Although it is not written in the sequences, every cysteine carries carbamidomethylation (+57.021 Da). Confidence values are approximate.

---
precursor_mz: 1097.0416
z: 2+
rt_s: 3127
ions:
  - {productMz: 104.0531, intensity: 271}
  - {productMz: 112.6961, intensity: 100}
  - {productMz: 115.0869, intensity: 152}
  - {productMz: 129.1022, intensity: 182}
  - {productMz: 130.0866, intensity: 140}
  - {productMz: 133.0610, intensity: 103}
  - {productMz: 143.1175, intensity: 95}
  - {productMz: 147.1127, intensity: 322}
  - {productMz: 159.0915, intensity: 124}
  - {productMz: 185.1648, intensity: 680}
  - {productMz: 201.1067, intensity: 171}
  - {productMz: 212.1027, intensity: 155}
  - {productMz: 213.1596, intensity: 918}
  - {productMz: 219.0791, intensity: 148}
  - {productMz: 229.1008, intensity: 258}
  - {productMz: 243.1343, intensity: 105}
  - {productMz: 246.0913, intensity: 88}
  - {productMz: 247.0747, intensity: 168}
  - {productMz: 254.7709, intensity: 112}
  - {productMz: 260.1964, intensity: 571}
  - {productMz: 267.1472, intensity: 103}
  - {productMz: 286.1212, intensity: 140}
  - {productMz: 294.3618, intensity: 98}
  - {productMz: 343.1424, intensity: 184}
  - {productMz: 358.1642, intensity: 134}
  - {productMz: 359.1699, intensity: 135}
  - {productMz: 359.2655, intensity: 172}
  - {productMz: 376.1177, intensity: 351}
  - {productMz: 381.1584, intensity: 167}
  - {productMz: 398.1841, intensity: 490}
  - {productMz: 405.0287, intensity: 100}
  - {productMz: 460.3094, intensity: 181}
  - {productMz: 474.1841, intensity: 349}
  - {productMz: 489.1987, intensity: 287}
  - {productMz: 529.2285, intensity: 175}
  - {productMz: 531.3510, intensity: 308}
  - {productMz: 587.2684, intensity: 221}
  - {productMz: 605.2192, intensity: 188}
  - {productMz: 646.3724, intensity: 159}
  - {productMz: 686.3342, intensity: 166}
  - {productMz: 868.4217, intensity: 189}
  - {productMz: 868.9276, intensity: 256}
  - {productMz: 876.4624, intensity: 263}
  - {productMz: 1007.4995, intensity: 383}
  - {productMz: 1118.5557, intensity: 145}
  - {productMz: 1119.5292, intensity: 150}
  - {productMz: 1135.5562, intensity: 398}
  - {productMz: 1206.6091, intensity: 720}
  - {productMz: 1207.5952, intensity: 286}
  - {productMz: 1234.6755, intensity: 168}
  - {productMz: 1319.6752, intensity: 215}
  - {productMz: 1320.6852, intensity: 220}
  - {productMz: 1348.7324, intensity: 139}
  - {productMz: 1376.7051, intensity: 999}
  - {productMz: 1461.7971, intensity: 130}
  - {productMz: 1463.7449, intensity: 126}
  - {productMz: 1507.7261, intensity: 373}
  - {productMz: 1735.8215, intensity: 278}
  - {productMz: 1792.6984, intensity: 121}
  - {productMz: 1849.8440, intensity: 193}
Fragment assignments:
147.11	y1
260.20	y2
359.27	y3
460.31	y4
531.35	y5
646.37	y6
876.46	y8
1007.50	y9
1135.56	y10
1206.61	y11
1319.68	y12
1376.71	y13
1507.73	y14
1735.82	y16
868.42	y16++
213.16	b2
686.33	b7
129.10	y1-H2O
130.09	y1-NH3
1118.56	y10-NH3
185.16	a2
201.11	internal PM-CO
212.10	internal GGP
229.10	internal PM
246.09	internal MGG
286.12	internal GPM
343.14	internal MGGP
104.05	immonium M
868.93	y16++ iso1
1320.69	y12 iso1
Peptide matches:
* LVMGGPMMGLAQMTEDATVIK [almost certain]
Molecular formula: C93H161N23O29S4; Theoretical neutral mass: 2192.0713 Da; Share of listed intensity explained: 65%; Backbone bonds with an ion: 15 of 20; Neutral mass: 2192.069 Da; Order taken from the database: L1-V2, M3-G5, P6-M7, T14-E15

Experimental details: Digestion protease: trypsin. The instrument in this experiment was Q Exactive HF; ions were fragmented by HCD.